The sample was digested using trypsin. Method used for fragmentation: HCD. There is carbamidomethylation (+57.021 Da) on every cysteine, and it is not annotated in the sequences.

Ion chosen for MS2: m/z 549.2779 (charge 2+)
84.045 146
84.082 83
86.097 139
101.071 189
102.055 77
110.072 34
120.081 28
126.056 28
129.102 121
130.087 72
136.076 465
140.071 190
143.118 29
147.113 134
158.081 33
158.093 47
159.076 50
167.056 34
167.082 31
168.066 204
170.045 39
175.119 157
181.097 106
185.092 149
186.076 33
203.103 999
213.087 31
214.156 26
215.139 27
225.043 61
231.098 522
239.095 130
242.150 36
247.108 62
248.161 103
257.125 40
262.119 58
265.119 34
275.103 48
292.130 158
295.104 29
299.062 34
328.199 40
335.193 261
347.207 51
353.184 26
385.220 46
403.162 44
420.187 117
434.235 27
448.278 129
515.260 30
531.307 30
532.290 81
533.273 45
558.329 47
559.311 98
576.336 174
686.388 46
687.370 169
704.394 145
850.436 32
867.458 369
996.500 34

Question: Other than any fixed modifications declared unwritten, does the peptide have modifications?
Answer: No, there is none to report.

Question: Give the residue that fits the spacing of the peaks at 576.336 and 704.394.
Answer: Gap: 128.058 | Match: glutamine (Q) | Residue mass: 128.059

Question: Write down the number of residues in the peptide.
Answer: Residue count: 9.

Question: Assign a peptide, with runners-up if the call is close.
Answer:
- TEYQQLSTK (0.99)

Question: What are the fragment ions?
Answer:
imm E-H2O 84.045
imm K-NH3 84.082
imm L/I 86.097
imm Q 101.071
imm E 102.055
y1-H2O 129.102
y1-NH3 130.087
imm Y 136.076
y1 147.113
a2 203.103
b2-H2O 213.087
int. QL-CO 214.156
b2 231.098
int. QL 242.150
y2 248.161
int. QQ 257.125
int. YQ 292.130
y3 335.193
int. YQQ 420.187
y7++ 434.235
y4 448.278
int. YQQL 533.273
y5-H2O 558.329
y5-NH3 559.311
y5 576.336
y6-H2O 686.388
y6-NH3 687.370
y6 704.394
y7-NH3 850.436
y7 867.458
y8 996.500

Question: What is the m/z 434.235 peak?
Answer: m/z 434.235 is labelled y7++, which refers to the last 7 residues (YQQLSTK), charge 2+.